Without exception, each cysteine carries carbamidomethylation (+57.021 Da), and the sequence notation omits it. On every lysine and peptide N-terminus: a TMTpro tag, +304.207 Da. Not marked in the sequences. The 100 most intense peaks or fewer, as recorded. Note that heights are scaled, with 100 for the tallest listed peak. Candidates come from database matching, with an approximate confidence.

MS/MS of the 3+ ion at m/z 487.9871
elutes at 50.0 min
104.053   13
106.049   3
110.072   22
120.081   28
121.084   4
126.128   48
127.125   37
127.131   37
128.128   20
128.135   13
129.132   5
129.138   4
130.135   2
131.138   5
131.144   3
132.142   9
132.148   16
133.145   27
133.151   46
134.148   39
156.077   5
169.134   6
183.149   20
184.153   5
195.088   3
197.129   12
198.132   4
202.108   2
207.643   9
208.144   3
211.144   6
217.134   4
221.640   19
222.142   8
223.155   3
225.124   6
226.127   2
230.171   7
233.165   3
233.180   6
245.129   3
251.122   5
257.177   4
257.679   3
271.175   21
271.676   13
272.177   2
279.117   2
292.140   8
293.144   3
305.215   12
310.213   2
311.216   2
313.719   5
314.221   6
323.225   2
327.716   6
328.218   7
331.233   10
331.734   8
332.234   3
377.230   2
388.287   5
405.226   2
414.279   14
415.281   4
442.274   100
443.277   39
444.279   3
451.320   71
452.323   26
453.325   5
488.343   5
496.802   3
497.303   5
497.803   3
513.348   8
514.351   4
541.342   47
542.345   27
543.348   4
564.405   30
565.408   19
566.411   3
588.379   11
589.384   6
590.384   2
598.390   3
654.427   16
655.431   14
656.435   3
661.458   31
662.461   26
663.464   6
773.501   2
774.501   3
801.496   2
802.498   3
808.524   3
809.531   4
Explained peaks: {"451.320": "y1 +K", "564.405": "y2 +L", "661.458": "y3 +P", "331.233": "y3^2", "808.524": "y4 +F", "442.274": "b1 +H", "221.640": "b1^2", "541.342": "b2 +V", "271.175": "b2^2", "654.427": "b3 +L", "327.716": "b3^2", "801.496": "b4 +F", "414.279": "a1", "513.348": "a2", "773.501": "a4", "183.149": "internal-PL-CO", "211.144": "internal-PL", "217.134": "internal-FP-CO", "245.129": "internal-FP", "110.072": "imm H", "120.081": "imm F", "305.215": "intact tag", "126.128": "reporter ion", "127.125": "reporter ion", "127.131": "reporter ion", "128.128": "reporter ion", "128.135": "reporter ion", "129.132": "reporter ion", "129.138": "reporter ion", "130.135": "reporter ion", "131.138": "reporter ion", "131.144": "reporter ion", "132.142": "reporter ion", "132.148": "reporter ion", "133.145": "reporter ion", "133.151": "reporter ion", "134.148": "reporter ion", "121.084": "imm F 13C", "184.153": "internal-PL-CO 13C", "222.142": "b1^2 13C", "271.676": "b2^2 13C", "272.177": "b2^2 13C2", "331.734": "y3^2 13C", "332.234": "y3^2 13C2", "415.281": "a1 13C", "443.277": "b1 13C", "444.279": "b1 13C2", "452.323": "y1 13C", "453.325": "y1 13C2", "514.351": "a2 13C", "542.345": "b2 13C", "543.348": "b2 13C2", "565.408": "y2 13C", "566.411": "y2 13C2", "662.461": "y3 13C", "663.464": "y3 13C2"}
Proposed peptides:
- HVLFPLK (confidence 98%)
Theoretical neutral mass: 1460.9365 Da
Cleavages seen: 6 of 6
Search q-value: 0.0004
Source protein: Tyrosine--tRNA ligase, cytoplasmic (YARS1, P54577)
Residues: 266-272
Residues whose order the peaks leave open: none

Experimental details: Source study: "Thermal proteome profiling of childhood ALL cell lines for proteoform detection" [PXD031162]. The sample was prepared from Homo sapiens. Conditions of this sample: material: cells; health: childhood B cell precursor acute lymphoblastic leukemia; extract: soluble protein after heat treatment; fraction: 55. Digestion: trypsin. The instrument in this experiment was Q Exactive HF; ions were fragmented by HCD.